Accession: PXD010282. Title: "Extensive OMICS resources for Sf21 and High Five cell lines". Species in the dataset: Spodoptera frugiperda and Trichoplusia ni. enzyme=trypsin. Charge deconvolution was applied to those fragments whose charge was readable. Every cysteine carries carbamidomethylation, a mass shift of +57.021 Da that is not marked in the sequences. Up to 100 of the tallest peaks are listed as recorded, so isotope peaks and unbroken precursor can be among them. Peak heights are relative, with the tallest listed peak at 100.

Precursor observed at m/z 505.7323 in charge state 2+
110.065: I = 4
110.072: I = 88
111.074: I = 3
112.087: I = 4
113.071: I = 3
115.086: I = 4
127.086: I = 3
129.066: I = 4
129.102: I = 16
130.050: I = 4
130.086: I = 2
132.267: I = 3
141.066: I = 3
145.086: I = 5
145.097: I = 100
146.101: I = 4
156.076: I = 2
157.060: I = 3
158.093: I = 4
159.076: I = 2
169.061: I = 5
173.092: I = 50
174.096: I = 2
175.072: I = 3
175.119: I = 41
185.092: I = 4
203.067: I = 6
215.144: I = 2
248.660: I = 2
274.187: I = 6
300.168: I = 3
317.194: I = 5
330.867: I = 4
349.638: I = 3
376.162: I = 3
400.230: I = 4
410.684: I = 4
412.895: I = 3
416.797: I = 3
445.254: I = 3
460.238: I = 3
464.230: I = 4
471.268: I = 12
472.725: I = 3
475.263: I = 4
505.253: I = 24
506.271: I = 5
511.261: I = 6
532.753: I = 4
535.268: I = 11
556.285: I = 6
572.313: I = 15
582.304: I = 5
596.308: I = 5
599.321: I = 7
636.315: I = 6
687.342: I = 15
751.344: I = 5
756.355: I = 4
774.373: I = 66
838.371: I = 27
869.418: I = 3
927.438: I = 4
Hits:
- TASDTAM[Oxidation]AAR [99%]
PTMs: oxidation on M7
Chemical formula: C38H67N13O17S
Calculated mass: 1009.4499 Da
Precursor mass error: +0.2 ppm
Explained intensity: 60%
Cleavages seen: 7 of 9
Protein match: eIF-4F 25 kDa subunit (LOC118269524, A0A2H1VPE5)
Residues: 192-201
Residues the ladder does not order: T1-A2
Labelled peaks: imm R-NH3 at 112.087, internal AS-H2O at 141.066, a2 at 145.097, a2 isotope at 146.101, y1-NH3 at 158.093, internal AS at 159.076, b2 at 173.092, b2 isotope at 174.096, internal SD-CO at 175.072, y1 at 175.119, internal SD at 203.067, y3-NH3 at 300.168, y3 at 317.194, y4-CH4SO at 400.230, y8-H2O^2 at 410.684, y4 at 464.230, y5-CH4SO at 471.268, y5 at 535.268, y6-CH4SO at 572.313, y6 at 636.315, y7-CH4SO at 687.342, y7 at 751.344, y8-CH4SO at 774.373, y8 at 838.371